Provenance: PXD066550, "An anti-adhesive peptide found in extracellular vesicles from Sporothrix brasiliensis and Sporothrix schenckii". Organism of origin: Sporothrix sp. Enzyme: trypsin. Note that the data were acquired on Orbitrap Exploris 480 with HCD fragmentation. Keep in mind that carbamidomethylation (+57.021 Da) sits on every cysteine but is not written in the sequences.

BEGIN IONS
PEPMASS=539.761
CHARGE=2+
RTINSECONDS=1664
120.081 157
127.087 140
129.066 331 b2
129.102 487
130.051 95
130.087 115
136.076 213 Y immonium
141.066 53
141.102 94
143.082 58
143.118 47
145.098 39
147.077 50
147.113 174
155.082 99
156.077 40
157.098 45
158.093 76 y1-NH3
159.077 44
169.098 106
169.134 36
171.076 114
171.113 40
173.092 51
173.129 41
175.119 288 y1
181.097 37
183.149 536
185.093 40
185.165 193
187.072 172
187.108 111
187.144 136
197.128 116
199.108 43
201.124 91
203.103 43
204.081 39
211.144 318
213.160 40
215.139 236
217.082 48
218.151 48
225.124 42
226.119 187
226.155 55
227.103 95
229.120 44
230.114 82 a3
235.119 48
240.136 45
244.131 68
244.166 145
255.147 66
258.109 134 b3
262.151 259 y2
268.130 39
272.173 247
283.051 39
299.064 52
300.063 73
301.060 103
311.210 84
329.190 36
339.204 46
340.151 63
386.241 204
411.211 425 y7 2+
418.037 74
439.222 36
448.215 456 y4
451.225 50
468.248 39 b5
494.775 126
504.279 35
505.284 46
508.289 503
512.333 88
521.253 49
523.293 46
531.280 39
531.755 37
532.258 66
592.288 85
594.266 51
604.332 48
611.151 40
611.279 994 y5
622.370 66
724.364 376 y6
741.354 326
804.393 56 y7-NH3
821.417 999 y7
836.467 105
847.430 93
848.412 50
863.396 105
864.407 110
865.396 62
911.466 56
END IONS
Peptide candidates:
#1 AGEPLYGESR, probability 0.99
Chemical formula: C46H71N13O17; Calculated mass: 1077.5091 Da; Neutral mass: 1077.507 Da